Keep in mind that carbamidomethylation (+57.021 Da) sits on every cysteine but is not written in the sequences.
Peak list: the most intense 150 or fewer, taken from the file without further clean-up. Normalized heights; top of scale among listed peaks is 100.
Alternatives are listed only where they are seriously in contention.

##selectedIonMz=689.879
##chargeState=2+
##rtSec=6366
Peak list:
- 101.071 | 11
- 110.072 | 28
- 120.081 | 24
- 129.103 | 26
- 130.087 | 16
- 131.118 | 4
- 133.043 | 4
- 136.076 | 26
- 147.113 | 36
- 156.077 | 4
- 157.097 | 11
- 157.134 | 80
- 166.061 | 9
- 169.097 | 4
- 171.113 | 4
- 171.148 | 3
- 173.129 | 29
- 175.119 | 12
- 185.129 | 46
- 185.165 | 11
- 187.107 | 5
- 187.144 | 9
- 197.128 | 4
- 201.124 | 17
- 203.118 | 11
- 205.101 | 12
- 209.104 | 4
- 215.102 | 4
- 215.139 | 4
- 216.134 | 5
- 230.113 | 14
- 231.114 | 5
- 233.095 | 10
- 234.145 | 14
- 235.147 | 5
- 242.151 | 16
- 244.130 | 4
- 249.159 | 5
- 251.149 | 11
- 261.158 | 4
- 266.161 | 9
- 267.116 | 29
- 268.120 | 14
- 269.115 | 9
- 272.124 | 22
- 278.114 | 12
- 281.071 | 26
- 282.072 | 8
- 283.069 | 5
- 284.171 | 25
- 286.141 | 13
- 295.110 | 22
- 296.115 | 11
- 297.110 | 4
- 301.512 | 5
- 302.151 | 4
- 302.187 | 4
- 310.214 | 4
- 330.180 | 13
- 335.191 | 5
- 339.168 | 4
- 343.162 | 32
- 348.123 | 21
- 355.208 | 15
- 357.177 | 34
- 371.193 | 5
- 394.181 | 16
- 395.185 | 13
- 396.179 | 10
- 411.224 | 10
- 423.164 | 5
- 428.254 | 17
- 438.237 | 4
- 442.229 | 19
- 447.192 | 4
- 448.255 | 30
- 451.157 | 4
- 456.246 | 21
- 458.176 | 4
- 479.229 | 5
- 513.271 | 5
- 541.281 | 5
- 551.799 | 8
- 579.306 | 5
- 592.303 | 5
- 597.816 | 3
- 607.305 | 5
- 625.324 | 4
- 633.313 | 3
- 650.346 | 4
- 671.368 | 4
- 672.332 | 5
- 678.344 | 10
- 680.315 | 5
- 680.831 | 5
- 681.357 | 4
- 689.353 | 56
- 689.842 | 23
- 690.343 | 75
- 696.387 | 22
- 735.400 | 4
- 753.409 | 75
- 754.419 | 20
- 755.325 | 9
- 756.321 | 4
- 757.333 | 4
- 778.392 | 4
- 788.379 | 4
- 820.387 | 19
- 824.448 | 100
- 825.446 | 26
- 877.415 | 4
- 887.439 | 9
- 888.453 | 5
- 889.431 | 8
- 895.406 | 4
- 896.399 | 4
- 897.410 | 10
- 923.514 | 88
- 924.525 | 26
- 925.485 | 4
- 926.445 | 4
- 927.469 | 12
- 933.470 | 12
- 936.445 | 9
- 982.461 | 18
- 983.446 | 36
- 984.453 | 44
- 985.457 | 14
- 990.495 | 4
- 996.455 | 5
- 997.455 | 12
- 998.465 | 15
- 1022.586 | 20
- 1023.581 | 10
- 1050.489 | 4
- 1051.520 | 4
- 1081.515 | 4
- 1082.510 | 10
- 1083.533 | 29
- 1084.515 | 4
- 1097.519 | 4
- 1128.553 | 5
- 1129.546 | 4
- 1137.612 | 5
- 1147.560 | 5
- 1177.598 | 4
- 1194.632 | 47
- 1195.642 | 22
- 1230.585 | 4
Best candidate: AIGDVVAGPMLAHK
ID confidence: 99%
Runners-up: none close
PTMs: none; Elemental formula: C61H103N17O17S; Monoisotopic mass: 1377.7439 Da; Share of listed intensity explained: 41%; Backbone bonds with an ion: 10 of 13; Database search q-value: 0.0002; Precursor neutral mass: 1377.743 Da; Residues the ladder does not order: A1-I2, P9-L11
Annotated peaks: immonium H = 110.07, y1-H2O = 129.10, y1-NH3 = 130.09, y1 = 147.11, a2 = 157.13, internal IG = 171.11, b2 = 185.13, internal DV-CO = 187.11, internal AH = 209.10, internal DV = 215.10, b3 = 242.15, y2-H2O = 266.16, internal GDV = 272.12, y2 = 284.17, internal IGD = 286.14, b4-H2O = 339.17, y3 = 355.21, b4 = 357.18, internal GDVV = 371.19, a5 = 428.25, b5-H2O = 438.24, b5 = 456.25, y12²⁺ = 597.82, y6 = 696.39, y7 = 753.41, y8 = 824.45, y8 iso1 = 825.45, y9 = 923.51, y9 iso1 = 924.53, y10 = 1022.59, y10 iso1 = 1023.58, y11 = 1137.61, y12-NH3 = 1177.60, y12 = 1194.63, y12 iso1 = 1195.64

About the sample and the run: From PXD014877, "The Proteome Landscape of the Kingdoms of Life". Conditions of this sample: organism: Gallus gallus; fraction: high-pH fraction 7. Peptides were produced with trypsin as the protease. The peptide ions were fragmented by HCD; the mass spectrometer was Q Exactive.